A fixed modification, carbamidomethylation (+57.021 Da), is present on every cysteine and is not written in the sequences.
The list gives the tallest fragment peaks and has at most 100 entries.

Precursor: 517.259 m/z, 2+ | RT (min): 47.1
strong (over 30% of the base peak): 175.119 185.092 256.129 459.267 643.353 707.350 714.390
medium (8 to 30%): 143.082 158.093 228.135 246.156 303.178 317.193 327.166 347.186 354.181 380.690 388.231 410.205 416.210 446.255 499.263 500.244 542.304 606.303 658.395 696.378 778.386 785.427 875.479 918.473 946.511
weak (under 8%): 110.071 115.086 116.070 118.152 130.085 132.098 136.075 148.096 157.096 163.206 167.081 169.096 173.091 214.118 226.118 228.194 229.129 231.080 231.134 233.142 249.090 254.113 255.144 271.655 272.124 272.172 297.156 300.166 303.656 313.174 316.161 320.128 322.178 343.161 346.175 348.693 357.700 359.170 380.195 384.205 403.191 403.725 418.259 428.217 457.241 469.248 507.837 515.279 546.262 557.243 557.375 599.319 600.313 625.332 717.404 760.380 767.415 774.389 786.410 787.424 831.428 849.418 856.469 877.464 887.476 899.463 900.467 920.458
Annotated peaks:
* 115.09 = int. AA-CO
* 143.08 = int. AA
* 157.10 = a2+
* 158.09 = y1-NH3+
* 167.08 = b2-H2O+
* 173.09 = int. AT
* 175.12 = y1+
* 185.09 = b2+
* 214.12 = int. AAA
* 228.14 = a3+
* 229.13 = y2-NH3+
* 231.08 = int. TM(+15.99)-H2O
* 246.16 = y2+
* 249.09 = int. TM(+15.99)
* 256.13 = b3+
* 271.66 = y6-CH4SO++
* 300.17 = y3-NH3+
* 303.66 = y6++
* 317.19 = y3+
* 320.13 = int. ATM(+15.99)
* 322.18 = y7-CH4SO++
* 327.17 = b4+
* 354.18 = y7++
* 380.69 = y8-H2O++
* 388.23 = y4+
* 410.21 = b5-H2O+
* 416.21 = y9-H2O++
* 428.22 = b5+
* 459.27 = y5+
* 542.30 = y6-CH4SO+
* 557.24 = b6-H2O+
* 606.30 = y6+
* 643.35 = y7-CH4SO+
* 707.35 = y7+
* 714.39 = y8-CH4SO+
* 760.38 = y8-H2O+
* 778.39 = y8+
* 785.43 = y9-CH4SO+
* 849.42 = y9+
* 856.47 = y10-CH4SO+
* 920.46 = y10+
Putative peptide: (+42.01)-AAAATM(+15.99)AAAAR, probability 99%
Modifications: acetylation on the N-terminus and oxidation on M6
Chemical formula: C41H72N14O15S
Intensity explained: 69%
Order not shown by the fragments: none

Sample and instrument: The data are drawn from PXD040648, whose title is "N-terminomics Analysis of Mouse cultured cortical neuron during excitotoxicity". The material is from Mus musculus. Recorded for this sample: strain: C57BL/6; material: primary cortical neurons (embryonic, 7 days in vitro); medium: neurobasal medium with B27; extract: N-terminal peptide enrichment (TAILS); fraction: fraction 1. Digestion: trypsin. The spectra come from LTQ Orbitrap, and fragmentation was by HCD.